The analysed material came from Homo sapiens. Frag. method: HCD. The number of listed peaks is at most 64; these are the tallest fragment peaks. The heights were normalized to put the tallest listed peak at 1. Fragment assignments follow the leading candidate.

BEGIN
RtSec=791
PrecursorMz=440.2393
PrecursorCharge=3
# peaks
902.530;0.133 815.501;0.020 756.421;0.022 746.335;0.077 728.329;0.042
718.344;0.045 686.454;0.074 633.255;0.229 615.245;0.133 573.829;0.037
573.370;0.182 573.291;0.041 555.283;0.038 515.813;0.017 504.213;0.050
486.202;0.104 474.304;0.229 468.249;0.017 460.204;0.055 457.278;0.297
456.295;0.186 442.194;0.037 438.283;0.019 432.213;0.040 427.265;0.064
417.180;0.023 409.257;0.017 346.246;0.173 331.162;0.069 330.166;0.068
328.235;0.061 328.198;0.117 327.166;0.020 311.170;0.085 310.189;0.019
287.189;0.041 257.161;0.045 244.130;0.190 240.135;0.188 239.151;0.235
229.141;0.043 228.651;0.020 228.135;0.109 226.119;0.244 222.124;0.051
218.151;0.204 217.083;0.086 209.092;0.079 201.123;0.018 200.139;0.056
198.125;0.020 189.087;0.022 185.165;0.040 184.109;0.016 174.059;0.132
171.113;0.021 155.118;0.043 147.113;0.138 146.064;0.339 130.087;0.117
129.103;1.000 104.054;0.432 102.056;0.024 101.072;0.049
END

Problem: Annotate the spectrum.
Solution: y1+ +K 147.113; y2+ +A 218.151; y3+ +K 346.246; y4+ +Q 474.304; y5+ +V 573.370; y5++ 287.189; y6+ +L 686.454; y7+ +E 815.501; y8+ +S 902.530; y9++ +K 515.813; b1+ +(+42.01)-M 174.059; b3+ +DK 417.180; b3++ 209.092; b4+ +S 504.213; b5+ +E 633.255; b6+ +L 746.335; y1-H2O+ 129.103; y1-NH3+ 130.087; y2-H2O+ 200.139; y2-NH3+ 201.123; y3-H2O+ 328.235; y4-H2O+ 456.295; y4-NH3+ 457.278; y4-NH3++ 229.141; b4-H2O+ 486.202; b5-H2O+ 615.245; b6-H2O+ 728.329; a1+ 146.064; a6+ 718.344; int SE-CO 189.087; int SE 217.083; int VQ 228.135; int DK 244.130; int QK 257.161; int QKA 328.198; int SEL 330.166; int DKS 331.162; int VQKA 427.265; int DKSE 460.204; Q immonium 101.072; E immonium 102.056; M immonium 104.054

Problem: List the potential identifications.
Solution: (+42.01)-MDKSELVQKAK [99%]

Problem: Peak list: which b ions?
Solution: b1, b3, b4, b5 and b6.